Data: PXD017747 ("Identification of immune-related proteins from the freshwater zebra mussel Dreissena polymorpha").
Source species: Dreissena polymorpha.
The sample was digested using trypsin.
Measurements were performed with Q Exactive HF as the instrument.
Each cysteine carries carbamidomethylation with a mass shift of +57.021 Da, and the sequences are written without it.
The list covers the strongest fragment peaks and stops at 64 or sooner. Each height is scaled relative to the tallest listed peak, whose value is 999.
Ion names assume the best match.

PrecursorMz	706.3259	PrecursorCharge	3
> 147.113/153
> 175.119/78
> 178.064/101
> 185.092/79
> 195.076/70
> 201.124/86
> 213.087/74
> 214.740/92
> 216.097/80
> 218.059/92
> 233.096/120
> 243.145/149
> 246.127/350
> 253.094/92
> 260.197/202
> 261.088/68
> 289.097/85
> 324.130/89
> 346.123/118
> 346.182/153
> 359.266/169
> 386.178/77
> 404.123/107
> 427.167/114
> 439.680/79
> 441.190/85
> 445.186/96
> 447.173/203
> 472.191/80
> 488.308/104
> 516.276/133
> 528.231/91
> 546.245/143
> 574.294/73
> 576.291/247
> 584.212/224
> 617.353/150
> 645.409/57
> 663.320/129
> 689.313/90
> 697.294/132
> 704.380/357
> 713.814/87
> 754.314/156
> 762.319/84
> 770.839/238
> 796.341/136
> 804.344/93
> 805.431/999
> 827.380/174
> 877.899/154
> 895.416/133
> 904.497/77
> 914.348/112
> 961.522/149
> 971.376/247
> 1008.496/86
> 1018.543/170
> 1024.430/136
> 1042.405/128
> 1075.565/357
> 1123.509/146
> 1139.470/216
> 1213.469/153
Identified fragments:
147.113,y1
216.097,internal TGG
260.197,y2
704.380,y6
805.431,y7
904.497,y8
961.522,y9
1018.543,y10
1213.469,b12
Top candidate: STSEAMEDFTGGVTETVDLK
Conf.: 90%
Modified residues: none | Error: +1.9 ppm | Intensity explained: 25% | Protein match: Calpain catalytic domain-containing protein (DPMN_099114, A0A9D4LEW5) | Position in protein: 266-285 | Measured neutral mass: 2115.956 Da | Specificity: one end was not made by the enzyme | Stretches of unproven order: S1-T10, E15-D18